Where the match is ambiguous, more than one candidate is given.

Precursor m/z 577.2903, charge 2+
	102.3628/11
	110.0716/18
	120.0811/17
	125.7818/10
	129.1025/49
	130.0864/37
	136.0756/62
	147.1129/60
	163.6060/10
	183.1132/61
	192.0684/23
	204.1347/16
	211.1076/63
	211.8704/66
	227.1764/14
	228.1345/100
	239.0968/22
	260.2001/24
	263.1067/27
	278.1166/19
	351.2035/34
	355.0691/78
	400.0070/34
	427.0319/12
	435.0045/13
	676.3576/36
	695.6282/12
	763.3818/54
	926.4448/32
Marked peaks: 147.1129: y1, 260.2001: y2, 676.3576: y6, 763.3818: y7, 926.4448: y8, 228.1345: b2, 129.1025: y1-H2O, 130.0864: y1-NH3, 211.1076: b2-NH3, 136.0756: Y immonium
First choice: LNYSSAEELK [confident]
Modified residues: none | Theoretical neutral mass: 1152.5663 Da | Precursor error: -0.2 ppm | Matched intensity: 51% | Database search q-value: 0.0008 | Protein match: Single-stranded-DNA-specific exonuclease RecJ (recJ, O32044)

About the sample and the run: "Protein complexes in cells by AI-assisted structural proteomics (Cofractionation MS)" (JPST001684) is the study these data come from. Sample: Bacillus subtilis subsp. subtilis str. 168. The sample: strain: 168. Protease for the digest: trypsin. Measured on Q Exactive.